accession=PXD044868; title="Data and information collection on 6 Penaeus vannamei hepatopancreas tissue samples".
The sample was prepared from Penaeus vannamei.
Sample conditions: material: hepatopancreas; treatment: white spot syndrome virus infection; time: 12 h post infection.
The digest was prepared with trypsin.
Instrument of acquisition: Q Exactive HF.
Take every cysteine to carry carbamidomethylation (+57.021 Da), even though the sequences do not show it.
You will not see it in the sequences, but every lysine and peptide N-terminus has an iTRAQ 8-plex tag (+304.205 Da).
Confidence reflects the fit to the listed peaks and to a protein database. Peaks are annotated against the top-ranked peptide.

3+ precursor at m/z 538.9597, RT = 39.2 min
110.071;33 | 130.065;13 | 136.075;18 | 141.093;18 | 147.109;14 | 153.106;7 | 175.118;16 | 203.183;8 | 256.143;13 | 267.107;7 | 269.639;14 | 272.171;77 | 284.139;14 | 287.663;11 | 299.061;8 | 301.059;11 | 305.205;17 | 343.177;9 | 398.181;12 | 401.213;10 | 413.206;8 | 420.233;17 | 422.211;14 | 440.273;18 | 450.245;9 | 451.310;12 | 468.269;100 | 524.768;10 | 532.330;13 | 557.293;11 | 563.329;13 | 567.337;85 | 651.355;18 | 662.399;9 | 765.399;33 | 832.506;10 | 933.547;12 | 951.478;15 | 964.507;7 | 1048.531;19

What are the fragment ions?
[(110.071, "Imm-H"), (136.075, "Imm-Y"), (175.118, "y1+"), (256.143, "int. PW-CO"), (267.107, "int. HE"), (269.639, "y4++"), (272.171, "y2+"), (284.139, "int. PW"), (398.181, "int. PWN"), (401.213, "y3+"), (468.269, "b1+"), (524.768, "y8++"), (567.337, "b2+"), (651.355, "y5+"), (765.399, "y6+"), (951.478, "y7+"), (964.507, "b5+"), (1048.531, "y8+")]

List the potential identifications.
YVPWNLHEPR
Confidence: 99%

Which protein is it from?
Beta-galactosidase (C7M84_012111, A0A3R7PF85), residues 79 to 88.

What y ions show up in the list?
y1, y2, y3, y4, y5, y6, y7 and y8.

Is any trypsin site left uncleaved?
No missed cleavages.